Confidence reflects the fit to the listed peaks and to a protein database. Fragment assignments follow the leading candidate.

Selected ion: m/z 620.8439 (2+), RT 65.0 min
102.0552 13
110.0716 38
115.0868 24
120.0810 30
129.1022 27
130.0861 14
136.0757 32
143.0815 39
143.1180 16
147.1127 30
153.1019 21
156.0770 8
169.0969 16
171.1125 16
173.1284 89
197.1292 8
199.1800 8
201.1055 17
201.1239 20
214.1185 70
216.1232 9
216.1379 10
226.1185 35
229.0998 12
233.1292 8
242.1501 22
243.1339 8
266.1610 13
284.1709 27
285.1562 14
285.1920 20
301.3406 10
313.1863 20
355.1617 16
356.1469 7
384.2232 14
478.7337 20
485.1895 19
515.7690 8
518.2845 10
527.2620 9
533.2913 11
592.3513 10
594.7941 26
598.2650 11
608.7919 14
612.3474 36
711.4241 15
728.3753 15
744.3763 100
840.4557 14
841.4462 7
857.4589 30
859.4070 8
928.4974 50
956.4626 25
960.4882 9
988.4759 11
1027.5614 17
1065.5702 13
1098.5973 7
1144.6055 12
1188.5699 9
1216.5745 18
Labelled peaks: y1 +K = 147.11, y4 +EEL = 518.28, y6 +PE = 744.38, y7 +L = 857.46, y8 +A = 928.50, y9 +V = 1027.56, y10 +A = 1098.60, b2 +AA = 143.08, b3 +A = 214.12, b4 +V = 313.19, b5 +A = 384.22, y1-H2O = 129.10, y1-NH3 = 130.09, a2 = 115.09, a4 = 285.19, int(AAV) = 242.15, int(PEE) = 356.15, int(PEEE) = 485.19, imm(E) = 102.06
Candidate sequences:
- AAAVALPEEELK - 0.99
Mods: none
Error: +1.8 ppm
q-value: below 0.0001
From protein: Rab3 GTPase-activating protein catalytic subunit (Rab3gap1, Q80UJ7)
Organism: Mus musculus
Residues the ladder does not order: P7-E8, E9-L11

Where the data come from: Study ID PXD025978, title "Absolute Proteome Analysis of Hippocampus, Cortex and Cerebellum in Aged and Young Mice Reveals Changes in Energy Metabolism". The sample was prepared from Mus musculus. Sample conditions: strain: C57BL/10J; extract: SDS lysate, MED FASP LysC and trypsin digest. For digestion, trypsin was used. For these measurements the instrument was Q Exactive HF and fragmentation was done by HCD.